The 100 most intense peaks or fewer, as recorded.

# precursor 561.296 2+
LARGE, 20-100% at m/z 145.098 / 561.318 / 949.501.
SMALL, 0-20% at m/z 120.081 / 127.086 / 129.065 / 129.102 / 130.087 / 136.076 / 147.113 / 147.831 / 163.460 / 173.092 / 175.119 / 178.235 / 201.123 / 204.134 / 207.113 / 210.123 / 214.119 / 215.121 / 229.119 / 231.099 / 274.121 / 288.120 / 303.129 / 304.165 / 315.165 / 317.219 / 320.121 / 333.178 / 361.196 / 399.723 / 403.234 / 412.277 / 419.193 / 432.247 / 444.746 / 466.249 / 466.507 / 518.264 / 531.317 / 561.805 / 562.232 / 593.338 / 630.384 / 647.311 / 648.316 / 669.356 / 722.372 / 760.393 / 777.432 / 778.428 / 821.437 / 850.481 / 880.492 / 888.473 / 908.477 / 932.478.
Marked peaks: 147.113 is y1; 204.134 is y2; 333.178 is y3; 432.247 is y4; 531.317 is y5; 630.384 is y6; 949.501 is y9; 173.092 is b2; 288.120 is b3; 129.102 is y1-H2O; 130.087 is y1-NH3; 315.165 is y3-H2O; 932.478 is y9-NH3; 466.249 is y9-H2O++; 145.098 is a2; 201.123 is int VE-CO; 229.119 is int VE; 304.165 is int GFV; 403.234 is int GFVV; 419.193 is int DGFV; 120.081 is imm(F)
Candidate peptides:
1) TADGFVVVEGK | confident, 99%
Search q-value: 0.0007
Taxon: Trichoplusia ni
Neutral mass: 1120.577 Da
Residues whose order the peaks leave open: T1-A2, G4-F5

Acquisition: Species in the dataset: Spodoptera frugiperda and Trichoplusia ni. Experimental condition: strain: High Five; material: cells; extract: tryptic peptides, high pH reversed-phase prefractionated; method: MaxQuant Andromeda peak list, HCD FTMS. Proteins were cut into peptides with trypsin. The peak lists were processed by MaxQuant, which moves fragments of known charge to their 1+ m/z.